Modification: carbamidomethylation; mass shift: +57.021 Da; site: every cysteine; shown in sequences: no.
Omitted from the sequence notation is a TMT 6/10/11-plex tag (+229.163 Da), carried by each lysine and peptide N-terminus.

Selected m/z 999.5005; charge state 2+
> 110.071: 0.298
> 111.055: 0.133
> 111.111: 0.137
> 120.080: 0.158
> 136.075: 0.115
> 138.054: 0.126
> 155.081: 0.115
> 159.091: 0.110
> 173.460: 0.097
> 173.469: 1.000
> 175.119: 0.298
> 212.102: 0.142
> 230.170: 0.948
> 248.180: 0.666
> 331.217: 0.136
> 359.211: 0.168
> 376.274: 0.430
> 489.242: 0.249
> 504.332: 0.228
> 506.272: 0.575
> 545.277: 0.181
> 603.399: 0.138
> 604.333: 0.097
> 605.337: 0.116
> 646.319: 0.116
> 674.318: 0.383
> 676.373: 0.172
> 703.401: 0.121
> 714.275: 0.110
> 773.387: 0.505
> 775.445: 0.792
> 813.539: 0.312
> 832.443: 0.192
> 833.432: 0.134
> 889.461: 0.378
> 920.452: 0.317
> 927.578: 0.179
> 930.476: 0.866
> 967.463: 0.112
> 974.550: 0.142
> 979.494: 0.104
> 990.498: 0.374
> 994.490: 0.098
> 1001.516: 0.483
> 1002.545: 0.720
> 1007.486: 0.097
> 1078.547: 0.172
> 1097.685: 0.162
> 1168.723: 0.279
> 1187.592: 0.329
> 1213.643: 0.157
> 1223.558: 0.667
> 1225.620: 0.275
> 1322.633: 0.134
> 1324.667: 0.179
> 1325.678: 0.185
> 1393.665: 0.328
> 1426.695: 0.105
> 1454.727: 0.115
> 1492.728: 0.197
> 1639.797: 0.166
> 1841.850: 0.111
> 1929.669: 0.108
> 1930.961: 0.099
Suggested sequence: EGEEVFSTDVAVPFSR 0.99
PTMs: only the fixed ones
Molecular formula: C86[13C]4H137N20[15N]O30
Theoretical neutral mass: 1996.9945 Da
Precursor mass error: -4.0 ppm
Share of listed intensity explained: 45%
Bond coverage: 11 of 15
Source protein: D-lactate dehydrogenase (cytochrome) (CTHT_0012930, G0S1A7)
Position in protein: 336-351
Organism: Chaetomium thermophilum
Precursor neutral mass: 1996.986 Da
Residues whose order the peaks leave open: G2-E3, T8-D9, P13-S15
Assignments: Imm-F 120.080 | y1 175.119 | tag ion 230.170 | a1 331.217 | b1 359.211 | y4-NH3 489.242 | y4 506.272 | b3 545.277 | y5 605.337 | a4 646.319 | b4 674.318 | y6 676.373 | b5 773.387 | y7 775.445 | b6 920.452 | a7 979.494 | prec-H2O 2+ 990.498 | b7 1007.486 | y10 1078.547 | b9 1223.558 | y11 1225.620 | b10 1322.633 | b11 1393.665 | b12 1492.728 | y15 1639.797

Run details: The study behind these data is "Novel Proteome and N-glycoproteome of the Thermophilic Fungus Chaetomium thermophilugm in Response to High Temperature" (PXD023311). Source organism: Thermochaetoides thermophila. The sample: strain: CGMCC 3.17990; material: mycelium; medium: CCM medium; time: 3 days growth; temperature: 30, 50 and 55 °C mixed in one TMT set; fraction: 7. Digestion was done with trypsin. Spectra were acquired by HCD fragmentation; the instrument was Q Exactive Plus.